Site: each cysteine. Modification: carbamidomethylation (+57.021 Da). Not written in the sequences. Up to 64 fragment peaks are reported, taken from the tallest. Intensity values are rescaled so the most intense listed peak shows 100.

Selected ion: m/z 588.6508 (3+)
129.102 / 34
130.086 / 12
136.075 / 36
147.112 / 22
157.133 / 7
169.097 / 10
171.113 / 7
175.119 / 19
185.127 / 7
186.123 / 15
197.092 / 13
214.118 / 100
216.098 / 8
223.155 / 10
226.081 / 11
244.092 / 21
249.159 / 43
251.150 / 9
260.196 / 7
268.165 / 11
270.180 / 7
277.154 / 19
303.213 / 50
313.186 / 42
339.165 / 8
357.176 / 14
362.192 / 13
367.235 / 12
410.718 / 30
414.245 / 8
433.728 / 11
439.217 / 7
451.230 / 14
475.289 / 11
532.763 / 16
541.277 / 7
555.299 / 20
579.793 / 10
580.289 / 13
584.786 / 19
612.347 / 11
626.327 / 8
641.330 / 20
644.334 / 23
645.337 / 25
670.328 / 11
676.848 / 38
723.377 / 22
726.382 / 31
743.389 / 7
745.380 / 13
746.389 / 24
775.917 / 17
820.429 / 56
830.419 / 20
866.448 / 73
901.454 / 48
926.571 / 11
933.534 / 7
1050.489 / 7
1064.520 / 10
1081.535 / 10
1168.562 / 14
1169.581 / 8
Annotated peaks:
b2: 214.118
y7: 866.448
y2: 303.213
b3: 313.186
y12++: 676.848
y13++: 726.382
y11++: 641.330
y4: 555.299
y10++: 584.786
y1: 175.119
y14++: 775.917
y9-NH3++: 532.763
a2: 186.123
y10: 1168.562
b2-NH3: 197.092
y7++: 433.728
y5: 670.328
y9-NH3: 1064.520
y9: 1081.535
internal SQ: 216.098
internal AL: 185.127
internal VA: 171.113
internal VVA: 270.180
y9++: 541.277
internal AL-CO: 157.133
Best hit: VNVVALSSQPVDHDKR
Reliability: very strong
PTMs: none; Molecular formula: C75H126N24O25; Mass error: -1.1 ppm; Explained intensity: 46%; Cleavages seen: 11 of 15; Observed mass: 1762.931 Da
Apparently also in the isolation window: QDLPPPDAAPR [z=2] - b2 244.092, b3 357.176, y4 414.245, y6 626.327, y7 723.377, y8 820.429

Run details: Source species: Nasonia vitripennis. The digestion used trypsin. The peptides were measured on Q Exactive HF.